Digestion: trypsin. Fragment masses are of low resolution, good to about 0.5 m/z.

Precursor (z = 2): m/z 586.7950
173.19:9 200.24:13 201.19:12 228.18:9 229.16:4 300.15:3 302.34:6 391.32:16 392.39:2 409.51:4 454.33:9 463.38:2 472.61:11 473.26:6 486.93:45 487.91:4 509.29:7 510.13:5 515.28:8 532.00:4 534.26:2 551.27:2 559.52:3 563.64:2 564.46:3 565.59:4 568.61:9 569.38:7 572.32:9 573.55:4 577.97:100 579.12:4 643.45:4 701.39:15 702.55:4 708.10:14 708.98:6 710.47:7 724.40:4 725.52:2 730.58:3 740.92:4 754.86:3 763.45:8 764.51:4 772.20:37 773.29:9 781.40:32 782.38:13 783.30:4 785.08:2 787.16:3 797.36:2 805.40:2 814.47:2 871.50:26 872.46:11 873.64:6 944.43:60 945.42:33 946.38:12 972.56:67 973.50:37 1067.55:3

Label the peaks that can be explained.
572.32 = y(4) | 701.39 = y(5) | 814.47 = y(6) | 871.50 = y(7) | 972.56 = y(8) | 486.93 = y(8)^2+ | 201.19 = b(2) | 302.34 = b(3) | 391.32 = y(3)-H2O | 797.36 = y(6)-NH3 | 1067.55 = y(9)-H2O | 454.33 = b(5)-H2O | 173.19 = a(2) | 577.97 = prec-H2O^2+ | 392.39 = y(3)-H2O iso1 | 702.55 = y(5) iso1 | 872.46 = y(7) iso1 | 973.50 = y(8) iso1

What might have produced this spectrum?
SITGLEYFDK
P(correct): 99%

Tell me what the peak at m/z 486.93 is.
Ion: y(8)^2+. m/z: 486.93. Corresponds to the last 8 residues (TGLEYFDK), charge 2+.

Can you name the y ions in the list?
y4, y5, y6, y7 and y8.

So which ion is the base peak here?
m/z 577.97: prec-H2O^2+, the whole peptide after loss of water.

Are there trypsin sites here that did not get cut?
None present.